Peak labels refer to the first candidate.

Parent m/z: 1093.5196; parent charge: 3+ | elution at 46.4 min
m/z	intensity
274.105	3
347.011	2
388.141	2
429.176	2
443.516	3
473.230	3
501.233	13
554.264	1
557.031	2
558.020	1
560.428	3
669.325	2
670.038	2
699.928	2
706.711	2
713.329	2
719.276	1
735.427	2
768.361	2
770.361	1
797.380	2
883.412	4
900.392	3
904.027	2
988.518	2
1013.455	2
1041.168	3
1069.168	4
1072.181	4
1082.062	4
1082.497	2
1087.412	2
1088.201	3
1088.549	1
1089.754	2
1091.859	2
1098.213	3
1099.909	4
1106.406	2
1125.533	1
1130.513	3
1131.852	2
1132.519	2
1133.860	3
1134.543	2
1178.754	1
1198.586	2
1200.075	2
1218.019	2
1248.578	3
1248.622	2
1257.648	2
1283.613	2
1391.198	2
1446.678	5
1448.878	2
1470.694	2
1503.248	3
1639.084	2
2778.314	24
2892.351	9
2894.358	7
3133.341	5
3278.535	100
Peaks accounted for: {"274.105": "b3", "501.233": "b5", "883.412": "b9", "1125.533": "b11", "1198.586": "y21++", "1283.613": "y23++", "1446.678": "y26++", "1503.248": "y27++", "2778.314": "y25", "2892.351": "y26", "3278.535": "precursor"}
Possible peptides:
1. TGDINPDAVELENVTGAYWRGDEANAMLTR (0.60)
Precursor neutral mass: 3277.537 Da

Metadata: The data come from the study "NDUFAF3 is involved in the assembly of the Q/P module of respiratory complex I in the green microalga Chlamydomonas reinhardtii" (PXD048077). The analysed material came from Chlamydomonas reinhardtii. The study asks how mitochondrial complex I, including the ferredoxin bridge and carbonic anhydrase domain, is assembled in Chlamydomonas reinhardtii, focusing on the assembly factor NDUFAF3. Mitochondria from a strain with C-terminally 3xFLAG-tagged NDUFAF3 were used for anti-FLAG immunoprecipitations, compared with wild-type mitochondria. Protein G immunoprecipitations with or without TYKY antibodies were also run, and interacting proteins were identified by mass spectrometry. Conditions of this sample: material: purified mitochondria; extract: immunoprecipitation eluate. Digestion enzyme: trypsin. Recorded on Q Exactive.